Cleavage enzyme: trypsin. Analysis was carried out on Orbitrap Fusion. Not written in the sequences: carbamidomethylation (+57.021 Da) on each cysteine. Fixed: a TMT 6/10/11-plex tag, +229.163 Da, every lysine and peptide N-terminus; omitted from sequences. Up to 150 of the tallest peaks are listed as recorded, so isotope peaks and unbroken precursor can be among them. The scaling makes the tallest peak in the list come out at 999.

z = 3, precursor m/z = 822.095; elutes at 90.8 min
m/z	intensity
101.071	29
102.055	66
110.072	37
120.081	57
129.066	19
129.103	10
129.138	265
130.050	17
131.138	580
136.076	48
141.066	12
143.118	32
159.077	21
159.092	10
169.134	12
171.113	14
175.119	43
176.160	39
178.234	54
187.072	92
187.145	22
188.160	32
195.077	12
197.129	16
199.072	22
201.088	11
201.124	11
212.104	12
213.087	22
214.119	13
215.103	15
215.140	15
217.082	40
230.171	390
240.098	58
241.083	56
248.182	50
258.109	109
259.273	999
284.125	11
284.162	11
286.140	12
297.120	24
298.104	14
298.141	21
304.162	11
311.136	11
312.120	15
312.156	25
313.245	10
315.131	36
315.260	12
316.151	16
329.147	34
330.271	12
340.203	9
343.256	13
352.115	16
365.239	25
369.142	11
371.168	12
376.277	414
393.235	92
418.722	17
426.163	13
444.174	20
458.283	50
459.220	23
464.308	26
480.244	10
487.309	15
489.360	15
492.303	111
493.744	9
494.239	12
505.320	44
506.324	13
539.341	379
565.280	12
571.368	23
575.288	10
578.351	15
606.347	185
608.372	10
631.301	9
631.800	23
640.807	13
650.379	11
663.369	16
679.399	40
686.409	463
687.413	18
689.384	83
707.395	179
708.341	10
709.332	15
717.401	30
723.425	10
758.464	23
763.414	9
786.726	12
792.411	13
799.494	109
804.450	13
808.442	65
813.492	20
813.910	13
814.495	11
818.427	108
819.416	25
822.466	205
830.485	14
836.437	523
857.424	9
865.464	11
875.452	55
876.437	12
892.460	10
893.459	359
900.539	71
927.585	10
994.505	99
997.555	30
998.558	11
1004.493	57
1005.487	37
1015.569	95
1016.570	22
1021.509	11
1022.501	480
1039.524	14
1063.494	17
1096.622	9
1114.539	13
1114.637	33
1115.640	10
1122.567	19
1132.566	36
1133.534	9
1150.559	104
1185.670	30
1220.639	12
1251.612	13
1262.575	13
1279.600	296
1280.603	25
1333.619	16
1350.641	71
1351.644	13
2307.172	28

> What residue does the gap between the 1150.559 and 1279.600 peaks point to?
Gap: 129.041 | Match: glutamate (E) | Residue mass: 129.043

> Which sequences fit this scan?
YVNTEGEQEAVDTLFYK
Estimated confidence: near certain, 99%

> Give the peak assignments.
y1 (376.277) | y2 (539.341) | y3 (686.409) | y4 (799.494) | y5 (900.539) | y6 (1015.569) | y7 (1114.637) | y8 (1185.670) | b1 (393.235) | b2 (492.303) | b3 (606.347) | b4 (707.395) | b5 (836.437) | b6 (893.459) | b7 (1022.501) | b8 (1150.559) | b9 (1279.600) | b10 (1350.641) | y6-H2O (997.555) | y7-H2O (1096.622) | b4-H2O (689.384) | b5-H2O (818.427) | b5-NH3 (819.416) | b6-H2O (875.452) | b6-NH3 (876.437) | b7-H2O (1004.493) | b8-NH3 (1133.534) | b9-NH3 (1262.575) | b10-NH3 (1333.619) | a1 (365.239) | a2 (464.308) | a3 (578.351) | a4 (679.399) | a5 (808.442) | a6 (865.464) | a7 (994.505) | a8 (1122.567) | a9 (1251.612) | internal AV-CO (143.118) | internal EG-CO (159.077) | internal AV (171.113) | internal EG (187.072) | internal TL-CO (187.145) | internal TL-H2O (197.129) | internal DT-H2O (199.072) | internal EA (201.088) | internal VN (214.119) | internal VD (215.103) | internal TL (215.140) | internal DT (217.082) | internal EQ-H2O (240.098) | internal EQ (258.109) | internal AVD (286.140) | internal GEQ-H2O (297.120) | internal VDT-H2O (298.141) | internal QEA-H2O (311.136) | internal GEQ (315.131) | internal VDT (316.151) | internal QEA (329.147) | internal EGEQ (444.174) | immonium Q (101.071) | immonium E (102.055) | immonium F (120.081) | immonium Y (136.076) | intact tag (230.171) | reporter (129.138) | reporter (131.138) | y3 iso1 (687.413) | y6-H2O iso1 (998.558) | y6 iso1 (1016.570) | y7 iso1 (1115.640) | b9 iso1 (1280.603) | b10 iso1 (1351.644)

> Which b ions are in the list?
b1, b2, b3, b4, b5, b6, b7, b8, b9 and b10.

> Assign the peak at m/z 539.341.
The peak at m/z 539.341 is the ion y2, which here means the last 2 residues (YK), charge 1+.